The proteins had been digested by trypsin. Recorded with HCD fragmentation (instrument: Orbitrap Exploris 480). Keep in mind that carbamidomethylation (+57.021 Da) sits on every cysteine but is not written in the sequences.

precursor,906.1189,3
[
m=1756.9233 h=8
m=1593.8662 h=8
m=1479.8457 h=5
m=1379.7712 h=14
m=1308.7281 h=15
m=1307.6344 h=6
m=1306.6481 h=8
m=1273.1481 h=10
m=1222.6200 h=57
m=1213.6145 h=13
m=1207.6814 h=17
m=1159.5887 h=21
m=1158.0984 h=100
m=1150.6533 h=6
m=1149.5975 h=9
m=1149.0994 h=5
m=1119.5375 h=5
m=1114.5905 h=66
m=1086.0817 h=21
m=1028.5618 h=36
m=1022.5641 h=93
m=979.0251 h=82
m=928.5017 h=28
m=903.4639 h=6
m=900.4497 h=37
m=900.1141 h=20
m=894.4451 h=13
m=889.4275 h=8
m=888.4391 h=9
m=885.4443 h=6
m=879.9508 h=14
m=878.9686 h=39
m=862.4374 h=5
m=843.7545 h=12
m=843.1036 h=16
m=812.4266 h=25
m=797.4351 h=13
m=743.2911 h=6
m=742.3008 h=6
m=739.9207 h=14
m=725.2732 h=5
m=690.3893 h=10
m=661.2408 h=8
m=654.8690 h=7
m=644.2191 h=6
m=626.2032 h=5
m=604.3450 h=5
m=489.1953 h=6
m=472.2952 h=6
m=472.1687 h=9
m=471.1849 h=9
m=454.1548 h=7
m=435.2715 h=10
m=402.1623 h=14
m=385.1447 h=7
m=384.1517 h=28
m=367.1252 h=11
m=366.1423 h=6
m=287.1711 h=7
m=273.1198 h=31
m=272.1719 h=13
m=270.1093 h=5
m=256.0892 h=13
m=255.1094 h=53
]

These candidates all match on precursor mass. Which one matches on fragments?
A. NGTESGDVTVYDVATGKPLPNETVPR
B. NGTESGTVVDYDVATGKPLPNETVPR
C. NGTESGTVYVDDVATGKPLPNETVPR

Answer A: NGTESGDVTVYDVATGKPLPNETVPR.

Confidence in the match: almost certain
Ions assigned: 272.1719 [y2], 812.4266 [y7], 1022.5641 [y9], 1150.6533 [y10], 1207.6814 [y11], 604.3450 [y11++], 1308.7281 [y12], 654.8690 [y12++], 1379.7712 [y13], 690.3893 [y13++], 739.9207 [y14++], 1593.8662 [y15], 797.4351 [y15++], 1756.9233 [y16], 878.9686 [y16++], 928.5017 [y17++], 979.0251 [y18++], 1028.5618 [y19++], 1086.0817 [y20++], 1114.5905 [y21++], 1158.0984 [y22++], 1222.6200 [y23++], 1273.1481 [y24++], 273.1198 [b3], 402.1623 [b4], 489.1953 [b5], 661.2408 [b7], 1149.0994 [y22-H2O++], 1149.5975 [y22-NH3++], 1213.6145 [y23-H2O++], 255.1094 [b3-H2O], 384.1517 [b4-H2O], 471.1849 [b5-H2O], 472.1687 [b5-NH3], 644.2191 [b7-NH3], 742.3008 [b8-H2O], 743.2911 [b8-NH3], 900.1141 [precursor-H2O+++], 900.4497 [precursor-NH3+++], 287.1711 [internal-TGK]